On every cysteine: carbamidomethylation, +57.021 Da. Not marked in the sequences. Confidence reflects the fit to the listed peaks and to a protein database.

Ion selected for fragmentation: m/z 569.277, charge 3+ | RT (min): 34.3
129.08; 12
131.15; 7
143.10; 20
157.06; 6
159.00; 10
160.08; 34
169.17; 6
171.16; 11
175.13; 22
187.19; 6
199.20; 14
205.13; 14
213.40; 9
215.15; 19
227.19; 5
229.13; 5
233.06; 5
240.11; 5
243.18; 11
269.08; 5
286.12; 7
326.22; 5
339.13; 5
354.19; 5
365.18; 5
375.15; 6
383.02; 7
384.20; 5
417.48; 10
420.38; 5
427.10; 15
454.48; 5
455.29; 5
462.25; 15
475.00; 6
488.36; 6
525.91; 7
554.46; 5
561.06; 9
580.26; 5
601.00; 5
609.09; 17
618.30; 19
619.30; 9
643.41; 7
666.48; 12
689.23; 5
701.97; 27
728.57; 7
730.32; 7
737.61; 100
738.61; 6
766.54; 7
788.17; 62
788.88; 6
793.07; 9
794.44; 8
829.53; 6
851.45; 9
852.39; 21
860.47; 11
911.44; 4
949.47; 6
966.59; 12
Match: MTAADRAELEGVSAER, 99%
PTMs: none
Monoisotopic mass: 1704.8101 Da
Explained intensity: 47%
Measured neutral mass: 1704.809 Da
Fragment annotation: y1 (175.13), y4 (462.25), y5 (561.06), y6 (618.30), y8 (860.47), y11^2+ (609.09), y14^2+ (737.61), y15^2+ (788.17), b2 (233.06), b15^2+ (766.54), y7-17 (730.32), b2-18 (215.15), a2 (205.13), b13^2+ or y12^2+ (666.48), y13^2+ or b14^2+ (701.97), y6 13C (619.30)

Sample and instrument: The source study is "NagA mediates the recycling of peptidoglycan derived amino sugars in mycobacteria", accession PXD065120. The biological source of the sample is Mycolicibacterium smegmatis. Protease for the digest: trypsin. The peptides were measured on Orbitrap Fusion. The fragment scans are low resolution (about ±0.5 m/z).